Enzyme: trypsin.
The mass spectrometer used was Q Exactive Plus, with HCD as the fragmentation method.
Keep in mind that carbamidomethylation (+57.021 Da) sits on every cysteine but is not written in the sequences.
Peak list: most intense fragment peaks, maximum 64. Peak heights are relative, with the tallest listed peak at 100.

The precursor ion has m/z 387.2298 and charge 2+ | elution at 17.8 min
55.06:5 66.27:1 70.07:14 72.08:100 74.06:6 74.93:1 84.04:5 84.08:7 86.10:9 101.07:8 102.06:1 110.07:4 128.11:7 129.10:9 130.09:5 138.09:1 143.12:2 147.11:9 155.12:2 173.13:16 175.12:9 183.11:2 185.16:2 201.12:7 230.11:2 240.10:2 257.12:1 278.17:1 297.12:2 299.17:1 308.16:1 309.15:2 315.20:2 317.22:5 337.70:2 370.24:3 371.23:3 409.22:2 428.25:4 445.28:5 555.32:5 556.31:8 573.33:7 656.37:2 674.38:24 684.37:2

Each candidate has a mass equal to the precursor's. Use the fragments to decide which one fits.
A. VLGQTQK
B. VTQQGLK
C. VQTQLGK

Option B. The matched b and y ions number 3 for A, 7 for B and 5 for C.

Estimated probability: 0.99
Peak assignments: 147.11 y1; 317.22 y3; 445.28 y4; 573.33 y5; 674.38 y6; 337.70 y6 2+; 201.12 b2; 129.10 y1-H2O; 130.09 y1-NH3; 428.25 y4-NH3; 556.31 y5-NH3; 656.37 y6-H2O; 183.11 b2-H2O; 173.13 a2; 230.11 TQ internal; 299.17 QGL internal; 72.08 immonium V; 74.06 immonium T; 84.04 immonium Q-NH3; 84.08 immonium K-NH3; 86.10 immonium L/I; 101.07 immonium Q